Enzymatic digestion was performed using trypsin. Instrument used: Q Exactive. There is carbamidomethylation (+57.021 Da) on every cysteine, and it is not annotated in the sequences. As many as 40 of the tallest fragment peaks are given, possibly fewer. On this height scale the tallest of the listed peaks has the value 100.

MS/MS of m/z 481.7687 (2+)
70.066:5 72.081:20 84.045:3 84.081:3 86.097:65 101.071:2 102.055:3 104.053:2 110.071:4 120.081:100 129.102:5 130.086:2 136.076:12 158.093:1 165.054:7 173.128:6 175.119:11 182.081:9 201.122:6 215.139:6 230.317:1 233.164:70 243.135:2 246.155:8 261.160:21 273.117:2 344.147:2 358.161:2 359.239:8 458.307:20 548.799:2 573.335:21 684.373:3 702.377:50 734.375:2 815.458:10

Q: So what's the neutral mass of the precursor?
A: A neutral mass of 961.523 Da follows from (m/z − 1.00728) × 2.

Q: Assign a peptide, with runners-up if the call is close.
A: FLEDVLAR (0.99)

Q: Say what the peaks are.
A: [(175.12, "y1"), (246.16, "y2"), (359.24, "y3"), (458.31, "y4"), (573.34, "y5"), (702.38, "y6"), (815.46, "y7"), (261.16, "b2"), (158.09, "y1-NH3"), (684.37, "y6-H2O"), (233.16, "a2"), (215.14, "internal LE-CO"), (243.14, "internal LE"), (344.15, "internal EDV"), (358.16, "internal LED"), (72.08, "V immonium"), (84.05, "E-H2O immonium"), (86.10, "L/I immonium"), (102.06, "E immonium"), (120.08, "F immonium")]

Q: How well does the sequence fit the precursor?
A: The calculated m/z comes out at 481.7689, for an error of -0.5 ppm.